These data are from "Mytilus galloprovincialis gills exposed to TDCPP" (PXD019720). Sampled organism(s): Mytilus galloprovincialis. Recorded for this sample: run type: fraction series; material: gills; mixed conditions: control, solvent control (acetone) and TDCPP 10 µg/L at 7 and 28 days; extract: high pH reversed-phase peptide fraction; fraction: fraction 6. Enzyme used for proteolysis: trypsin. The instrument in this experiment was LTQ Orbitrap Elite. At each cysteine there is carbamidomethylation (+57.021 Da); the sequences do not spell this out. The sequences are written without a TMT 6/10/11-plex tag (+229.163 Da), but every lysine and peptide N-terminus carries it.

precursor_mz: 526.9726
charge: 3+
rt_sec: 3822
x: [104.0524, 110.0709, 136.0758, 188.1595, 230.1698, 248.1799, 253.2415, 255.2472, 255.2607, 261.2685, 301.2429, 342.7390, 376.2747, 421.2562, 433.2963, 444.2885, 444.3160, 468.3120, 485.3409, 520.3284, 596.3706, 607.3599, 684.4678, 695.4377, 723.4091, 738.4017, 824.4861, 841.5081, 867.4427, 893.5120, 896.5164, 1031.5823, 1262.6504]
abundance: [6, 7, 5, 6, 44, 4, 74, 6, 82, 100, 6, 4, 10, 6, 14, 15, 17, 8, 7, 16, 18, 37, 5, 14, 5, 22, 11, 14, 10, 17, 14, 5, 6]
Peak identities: 230.1698 is whole tag; 607.3599 is y4; 738.4017 is y5; 596.3706 is b3-NH3; 520.3284 is y3; 433.2963 is y2; 841.5081 is b5; 695.4377 is b4-NH3; 824.4861 is b5-NH3; 376.2747 is y1; 867.4427 is y6; 468.3120 is b2-NH3; 485.3409 is b2; 421.2562 is b5^2; 104.0524 is Imm-M
Call: RVQVEMSSGK
Assignment confidence: 99%
Modified residues: only the fixed ones; Molecular formula: C61[13C]8H121N17[15N]2O20S